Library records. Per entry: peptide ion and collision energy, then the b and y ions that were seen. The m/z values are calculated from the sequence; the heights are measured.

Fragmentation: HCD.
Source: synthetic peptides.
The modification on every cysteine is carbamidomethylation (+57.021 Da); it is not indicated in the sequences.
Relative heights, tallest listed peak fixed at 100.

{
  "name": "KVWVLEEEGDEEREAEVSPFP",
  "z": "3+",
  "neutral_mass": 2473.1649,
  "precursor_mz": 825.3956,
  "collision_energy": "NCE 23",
  "x": [116.071,263.139,360.192,447.224,746.372,900.426,964.947,1014.481,1057.997,1106.524,1180.058],
  "RelativeIntensity": [81.8,34.4,24.0,14.7,35.7,14.2,25.1,47.2,100.0,34.8,72.2],
  "ion": ["y1","y2","y3","y4","y7","b15²⁺","b16²⁺","b17²⁺","b18²⁺","b19²⁺","b20²⁺"]
}

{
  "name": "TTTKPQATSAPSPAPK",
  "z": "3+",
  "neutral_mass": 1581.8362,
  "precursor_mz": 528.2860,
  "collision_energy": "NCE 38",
  "x": [147.113,203.103,244.166,298.674,412.255,499.287,527.780,576.306,596.340,754.409,855.457,926.494,1151.605],
  "RelativeIntensity": [44.0,35.3,94.3,15.1,53.4,16.9,16.6,24.1,100.0,32.9,16.0,17.2,19.6],
  "ion": ["y1","b2","y2","y6²⁺","y4","y5","y11²⁺","y12²⁺","y6","y8","y9","y10","y12"]
}

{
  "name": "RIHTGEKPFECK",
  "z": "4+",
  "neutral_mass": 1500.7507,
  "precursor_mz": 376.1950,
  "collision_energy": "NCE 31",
  "x": [147.113,204.129,254.653,270.192,307.143,340.657,407.251,436.186,449.224,452.556,497.737,548.261,583.254,680.307],
  "RelativeIntensity": [60.4,60.7,27.2,71.1,100.0,47.1,57.6,41.9,19.7,25.0,41.9,21.2,63.2,84.4],
  "ion": ["y1","b3²⁺","b4²⁺","b2","y2","y5²⁺","b3","y3","y11³⁺","b11³⁺","y8²⁺","y9²⁺","y4","y5"]
}

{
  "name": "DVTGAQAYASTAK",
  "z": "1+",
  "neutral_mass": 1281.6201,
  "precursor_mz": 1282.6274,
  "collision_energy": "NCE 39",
  "x": [147.113,215.103,218.150,316.150,319.198,373.172,406.230,444.209,477.267,572.267,640.330,643.305,711.367,806.368,839.426,1068.532],
  "RelativeIntensity": [44.0,67.1,62.2,42.4,48.0,51.7,84.4,100.0,63.5,30.5,37.3,62.2,25.0,6.5,4.6,3.7],
  "ion": ["y1","b2","y2","b3","y3","b4","y4","b5","y5","b6","y6","b7","y7","b8","y8","y11"]
}